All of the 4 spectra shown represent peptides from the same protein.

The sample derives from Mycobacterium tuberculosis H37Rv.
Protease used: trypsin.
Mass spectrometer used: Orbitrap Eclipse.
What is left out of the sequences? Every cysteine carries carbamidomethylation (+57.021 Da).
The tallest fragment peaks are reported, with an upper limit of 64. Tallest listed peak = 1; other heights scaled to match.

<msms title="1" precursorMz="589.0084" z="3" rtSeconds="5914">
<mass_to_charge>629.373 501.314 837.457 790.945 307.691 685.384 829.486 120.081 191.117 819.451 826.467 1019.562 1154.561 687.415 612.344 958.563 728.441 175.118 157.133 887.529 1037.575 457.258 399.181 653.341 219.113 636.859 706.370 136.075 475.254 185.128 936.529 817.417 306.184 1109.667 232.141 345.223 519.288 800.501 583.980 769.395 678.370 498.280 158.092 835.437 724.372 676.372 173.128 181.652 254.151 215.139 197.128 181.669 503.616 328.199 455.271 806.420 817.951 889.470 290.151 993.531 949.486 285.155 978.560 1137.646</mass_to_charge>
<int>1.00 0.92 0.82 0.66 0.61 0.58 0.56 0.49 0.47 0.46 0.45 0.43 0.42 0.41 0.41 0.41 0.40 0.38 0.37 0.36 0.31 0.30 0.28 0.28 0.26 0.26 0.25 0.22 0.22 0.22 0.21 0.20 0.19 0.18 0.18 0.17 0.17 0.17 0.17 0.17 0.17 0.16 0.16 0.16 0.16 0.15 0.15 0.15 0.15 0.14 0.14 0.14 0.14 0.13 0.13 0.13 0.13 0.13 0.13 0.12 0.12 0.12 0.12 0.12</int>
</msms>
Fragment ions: 175.118 = y1, 232.141 = y2, 345.223 = y3, 501.314 = y5, 629.373 = y6, 728.441 = y7, 829.486 = y8, 790.945 = y15^2+, 826.467 = y16^2+, 185.128 = b2, 837.457 = b8, 936.529 = b9, 1037.575 = b10, 519.288 = b10^2+, 158.092 = y1-17, 328.199 = y3-17, 612.344 = y6-17, 817.951 = y16-17^2+, 819.451 = b8-18, 1019.562 = b10-18, 157.133 = a2, 285.155 = int VQG
Rank 1: LAGLRPNDVTVQGVLGR
How sure: 99%
Close rivals: none close

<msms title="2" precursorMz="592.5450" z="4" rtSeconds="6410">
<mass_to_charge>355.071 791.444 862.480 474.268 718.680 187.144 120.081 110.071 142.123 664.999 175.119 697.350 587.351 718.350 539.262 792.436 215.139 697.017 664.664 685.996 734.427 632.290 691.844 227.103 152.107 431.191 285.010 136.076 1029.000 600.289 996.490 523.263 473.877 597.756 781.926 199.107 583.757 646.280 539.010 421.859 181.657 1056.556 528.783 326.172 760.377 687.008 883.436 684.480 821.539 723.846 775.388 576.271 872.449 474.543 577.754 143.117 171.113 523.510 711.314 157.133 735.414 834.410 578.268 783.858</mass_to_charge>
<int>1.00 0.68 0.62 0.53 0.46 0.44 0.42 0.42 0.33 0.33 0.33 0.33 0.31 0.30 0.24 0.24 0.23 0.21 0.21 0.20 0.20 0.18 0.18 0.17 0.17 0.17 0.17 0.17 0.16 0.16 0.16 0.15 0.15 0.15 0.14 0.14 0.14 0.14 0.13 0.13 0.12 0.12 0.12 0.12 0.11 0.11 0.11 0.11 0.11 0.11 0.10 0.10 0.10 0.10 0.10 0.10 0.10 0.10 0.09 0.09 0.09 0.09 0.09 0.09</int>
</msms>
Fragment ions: 175.119 = y1, 474.268 = y4, 587.351 = y5, 734.427 = y6, 791.444 = y7, 862.480 = y8, 1056.556 = y10, 528.783 = y10^2+, 723.846 = y13^2+, 685.996 = y18^3+, 718.350 = y19^3+, 539.010 = y19^4+, 215.139 = b2, 691.844 = y13-64^2+, 783.858 = y14-17^2+, 187.144 = a2, 326.172 = int PEV, 110.071 = imm H, 120.081 = imm F, 539.262 = y19^4+ isotope, 718.680 = y19^3+ isotope
Rank 1: LTPPEVFHM[+15.9949]NEGHAGFLGIER
How sure: 99%
Close rivals: none close

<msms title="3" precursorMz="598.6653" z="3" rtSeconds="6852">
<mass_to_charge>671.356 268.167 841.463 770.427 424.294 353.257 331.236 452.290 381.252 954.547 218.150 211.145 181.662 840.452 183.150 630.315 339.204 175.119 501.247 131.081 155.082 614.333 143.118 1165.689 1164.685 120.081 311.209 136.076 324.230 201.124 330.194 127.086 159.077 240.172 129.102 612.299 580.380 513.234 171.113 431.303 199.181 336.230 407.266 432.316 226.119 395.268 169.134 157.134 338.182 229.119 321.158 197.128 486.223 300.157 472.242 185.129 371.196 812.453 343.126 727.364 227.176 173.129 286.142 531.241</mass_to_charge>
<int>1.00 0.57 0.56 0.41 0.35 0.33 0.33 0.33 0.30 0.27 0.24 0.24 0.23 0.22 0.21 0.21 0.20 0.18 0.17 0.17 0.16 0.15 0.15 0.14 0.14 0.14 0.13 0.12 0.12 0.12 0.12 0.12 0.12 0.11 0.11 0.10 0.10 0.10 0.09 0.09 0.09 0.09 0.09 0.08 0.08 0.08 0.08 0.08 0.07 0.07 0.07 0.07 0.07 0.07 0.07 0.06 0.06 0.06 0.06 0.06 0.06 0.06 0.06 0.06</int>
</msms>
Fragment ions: 175.119 = y1, 338.182 = y2, 501.247 = y3, 614.333 = y4, 671.356 = y5, 770.427 = y6, 841.463 = y7, 954.547 = y8, 1164.685 = y10, 159.077 = b2, 531.241 = b6, 630.315 = b7, 727.364 = b8, 840.452 = b9, 321.158 = y2-17, 343.126 = b4-18, 513.234 = b6-18, 612.299 = b7-18, 131.081 = a2, 812.453 = a9, 286.142 = int DLG, 324.230 = int PLI, 395.268 = int PLIA, 136.076 = imm Y, 1165.689 = y10 isotope
Rank 1: SASDLGVPLIAVGLYYR
How sure: 99%
Close rivals: none close

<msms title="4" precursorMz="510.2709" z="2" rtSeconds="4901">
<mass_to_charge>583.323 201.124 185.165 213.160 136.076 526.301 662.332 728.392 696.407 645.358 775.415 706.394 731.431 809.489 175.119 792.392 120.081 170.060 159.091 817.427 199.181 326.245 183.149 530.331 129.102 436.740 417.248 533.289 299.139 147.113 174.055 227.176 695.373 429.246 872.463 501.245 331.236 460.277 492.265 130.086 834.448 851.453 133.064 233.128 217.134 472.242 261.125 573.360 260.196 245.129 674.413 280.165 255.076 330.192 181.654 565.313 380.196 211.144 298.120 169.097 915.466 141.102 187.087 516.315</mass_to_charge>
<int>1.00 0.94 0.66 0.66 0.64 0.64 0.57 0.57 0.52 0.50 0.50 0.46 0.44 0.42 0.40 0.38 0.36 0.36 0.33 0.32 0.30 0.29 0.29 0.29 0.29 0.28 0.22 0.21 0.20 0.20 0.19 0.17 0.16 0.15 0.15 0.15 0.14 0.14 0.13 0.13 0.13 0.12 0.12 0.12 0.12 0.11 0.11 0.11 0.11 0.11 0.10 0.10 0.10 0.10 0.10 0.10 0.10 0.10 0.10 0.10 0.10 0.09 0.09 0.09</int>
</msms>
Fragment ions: 175.119 = y1, 533.289 = y4, 662.332 = y5, 775.415 = y6, 872.463 = y7, 436.740 = y7^2+, 245.129 = b2, 217.134 = a2, 120.081 = imm F
Rank 1: FPLEMVQR
How sure: 99%
Close rivals: none close

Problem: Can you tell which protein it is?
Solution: Glycogen phosphorylase (glgP, P9WMW1).

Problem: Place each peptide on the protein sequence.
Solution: SASDLGVPLIAVGLYYR (143-159), LTPPEVFHMNEGHAGFLGIER (277-297), FPLEMVQR (335-342), LAGLRPNDVTVQGVLGR (782-798).

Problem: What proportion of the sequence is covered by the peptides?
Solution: The peptides cover 63 of the 863 residues, i.e. 7%.